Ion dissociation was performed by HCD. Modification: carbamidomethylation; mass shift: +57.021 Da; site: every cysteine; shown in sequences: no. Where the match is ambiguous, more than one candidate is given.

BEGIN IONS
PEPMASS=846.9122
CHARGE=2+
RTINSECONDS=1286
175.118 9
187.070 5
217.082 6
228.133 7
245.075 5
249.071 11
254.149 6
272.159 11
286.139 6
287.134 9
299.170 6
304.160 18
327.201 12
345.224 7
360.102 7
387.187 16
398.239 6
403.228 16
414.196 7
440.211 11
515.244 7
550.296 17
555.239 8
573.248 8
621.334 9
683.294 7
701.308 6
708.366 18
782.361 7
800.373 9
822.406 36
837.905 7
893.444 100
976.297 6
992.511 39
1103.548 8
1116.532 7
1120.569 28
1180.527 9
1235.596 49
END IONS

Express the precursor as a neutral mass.
With 1.00728 as the proton mass, (m/z − 1.00728) × 2 = 1691.810 Da.

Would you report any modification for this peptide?
Yes, this peptide has acetylation on the N-terminus.

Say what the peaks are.
y1 +R 175.12
y2 +E 304.16
y3 +V 403.23
y4 +F 550.30
y5 +A 621.33
y6 +S 708.37
y7 +N 822.41
y8 +A 893.44
y9 +V 992.51
y10 +Q 1120.57
y11 +D 1235.60
b5 573.25
b6 +Q 701.31
b7 +V 800.37
y2-NH3 287.13
y10-NH3 1103.55
b4-H2O 440.21
b5-H2O 555.24
b6-H2O 683.29
b7-H2O 782.36
p-H2O^2 837.91
int. QV 228.13
int. QVA 299.17
int. DQVA 414.20

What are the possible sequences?
1. (ac)-GETKDQVANSAFVER	high

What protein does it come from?
Heat shock protein HSP 90-alpha (HSP90AA1, P07900), residues 496 to 510.

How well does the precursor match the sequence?
Against the calculated m/z of 846.9130, the error is -1.0 ppm.

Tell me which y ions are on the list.
y1, y2, y3, y4, y5, y6, y7, y8, y9, y10 and y11.

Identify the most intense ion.
What appears at m/z 893.444 is y8, namely the last 8 residues (ANSAFVER), charge 1+.